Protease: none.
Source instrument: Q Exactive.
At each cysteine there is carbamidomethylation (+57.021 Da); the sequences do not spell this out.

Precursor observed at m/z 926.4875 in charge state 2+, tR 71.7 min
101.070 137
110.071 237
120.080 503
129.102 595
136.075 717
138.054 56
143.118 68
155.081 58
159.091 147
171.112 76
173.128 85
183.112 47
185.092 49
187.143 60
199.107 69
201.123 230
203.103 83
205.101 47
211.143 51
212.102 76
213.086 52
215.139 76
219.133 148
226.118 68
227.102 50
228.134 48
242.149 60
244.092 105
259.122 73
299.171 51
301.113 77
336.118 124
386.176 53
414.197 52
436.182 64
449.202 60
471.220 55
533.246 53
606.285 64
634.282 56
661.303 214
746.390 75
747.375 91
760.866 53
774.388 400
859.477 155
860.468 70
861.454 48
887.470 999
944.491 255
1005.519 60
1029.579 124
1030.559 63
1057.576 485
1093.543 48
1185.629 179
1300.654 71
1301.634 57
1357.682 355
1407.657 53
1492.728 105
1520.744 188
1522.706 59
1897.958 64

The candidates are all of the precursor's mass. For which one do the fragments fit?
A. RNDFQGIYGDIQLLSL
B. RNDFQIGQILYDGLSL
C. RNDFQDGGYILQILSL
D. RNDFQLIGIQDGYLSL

D, namely RNDFQLIGIQDGYLSL. b and y ions with a match: 7 for A, 8 for B, 7 for C and 12 for D.

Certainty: almost certain, 99%
Annotated peaks:
| m/z | ion |
|---|---|
| 101.070 | Imm-Q |
| 120.080 | Imm-F |
| 136.075 | Imm-Y |
| 143.118 | IG-CO internal |
| 171.112 | IG internal |
| 201.123 | y2-H2O |
| 219.133 | y2 |
| 242.149 | QL internal |
| 244.092 | QD internal |
| 299.171 | GIQ internal |
| 301.113 | QDG internal |
| 336.118 | DGY internal |
| 386.176 | b3 |
| 414.197 | GIQD internal |
| 449.202 | DGYL internal |
| 533.246 | b4 |
| 661.303 | b5 |
| 746.390 | a6 |
| 774.388 | b6 |
| 859.477 | a7 |
| 887.470 | b7 |
| 944.491 | b8 |
| 1029.579 | a9 |
| 1057.576 | b9 |
| 1185.629 | b10 |
| 1300.654 | b11 |
| 1357.682 | b12 |
| 1520.744 | b13 |